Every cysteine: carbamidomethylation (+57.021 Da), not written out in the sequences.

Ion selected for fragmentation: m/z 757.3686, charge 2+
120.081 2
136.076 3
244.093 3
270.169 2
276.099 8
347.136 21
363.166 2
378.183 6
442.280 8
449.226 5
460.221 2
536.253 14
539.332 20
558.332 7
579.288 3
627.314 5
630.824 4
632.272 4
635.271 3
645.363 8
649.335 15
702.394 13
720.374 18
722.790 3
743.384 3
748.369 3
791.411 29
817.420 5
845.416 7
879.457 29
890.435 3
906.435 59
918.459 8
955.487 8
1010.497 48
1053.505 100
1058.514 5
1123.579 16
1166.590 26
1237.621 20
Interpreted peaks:
558.332: y5
645.363: y6 +S
879.457: y8 +SF
1010.497: y9 +M
1123.579: y10 +L
244.093: b3 +AGD
627.314: y11-NH3^2
748.369: precursor-H2O^2
120.081: Imm-F
Best candidate: AGDFLMSFSPNSIK
Reliability: 90%
Other contenders: none found
Cleavages seen: 6 of 13; Precursor neutral mass: 1512.723 Da; Order not shown by the fragments: A1-D3, S7-F8, P10-K14

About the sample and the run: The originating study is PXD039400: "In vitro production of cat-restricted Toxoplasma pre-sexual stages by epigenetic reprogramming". Species listed for the study: Homo sapiens and Toxoplasma gondii RH. Sample details: strain: RH AP2XII-1 mAID / AP2XI-2 mAID; material: infected human foreskin fibroblast cells; genotype: AP2XII-1 and AP2XI-2 conditional double knockdown (auxin-inducible degron); treatment: indole-3-acetic acid (AP2 depletion); time: 48 h; medium: DMEM with 10% fetal bovine serum. Proteolytic enzyme: trypsin. Recorded on Q Exactive HF.